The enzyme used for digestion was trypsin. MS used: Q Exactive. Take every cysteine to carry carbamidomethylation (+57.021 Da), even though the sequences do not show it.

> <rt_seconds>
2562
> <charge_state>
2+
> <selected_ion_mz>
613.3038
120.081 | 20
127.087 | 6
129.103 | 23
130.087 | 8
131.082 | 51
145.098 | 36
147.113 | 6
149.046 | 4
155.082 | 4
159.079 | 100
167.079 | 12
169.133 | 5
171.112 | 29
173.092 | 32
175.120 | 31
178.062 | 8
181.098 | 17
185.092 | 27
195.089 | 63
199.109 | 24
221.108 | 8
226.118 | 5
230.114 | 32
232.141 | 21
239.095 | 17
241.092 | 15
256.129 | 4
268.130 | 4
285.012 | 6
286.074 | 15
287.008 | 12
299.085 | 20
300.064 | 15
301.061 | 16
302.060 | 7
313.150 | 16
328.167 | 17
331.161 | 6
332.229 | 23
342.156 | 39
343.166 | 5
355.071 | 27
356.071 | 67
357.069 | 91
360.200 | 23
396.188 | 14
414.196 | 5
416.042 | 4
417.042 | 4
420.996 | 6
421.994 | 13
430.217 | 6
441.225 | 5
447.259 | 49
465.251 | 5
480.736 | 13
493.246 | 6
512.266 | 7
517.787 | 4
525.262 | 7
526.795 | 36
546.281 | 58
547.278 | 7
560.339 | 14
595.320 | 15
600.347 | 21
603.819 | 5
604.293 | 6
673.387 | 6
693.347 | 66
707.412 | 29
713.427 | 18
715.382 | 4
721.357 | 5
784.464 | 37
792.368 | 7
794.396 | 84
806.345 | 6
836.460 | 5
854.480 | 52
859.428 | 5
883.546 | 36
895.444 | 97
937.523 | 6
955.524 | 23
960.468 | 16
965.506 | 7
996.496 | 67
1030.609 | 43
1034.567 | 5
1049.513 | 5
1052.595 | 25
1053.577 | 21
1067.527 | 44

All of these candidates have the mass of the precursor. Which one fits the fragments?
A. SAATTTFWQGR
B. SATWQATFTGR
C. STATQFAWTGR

Option A. b and y ion matches: 12 for A, 4 for B and 2 for C.

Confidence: 0.99
Matched peaks: b2 = 159.079 | y7 = 895.444 | y6 = 794.396 | y8 = 996.496 | y5 = 693.347 | y4 = 546.281 | a2 = 131.082 | y9 = 1067.527 | b3 = 230.114 | y1 = 175.120 | y3 = 360.200 | y2 = 232.141 | Imm-F = 120.081 | b4-H2O = 313.150 | y9-H2O++ = 525.262 | p-H2O++ = 604.293 | b4 = 331.161 | b5-H2O = 414.196 | y9-H2O = 1049.513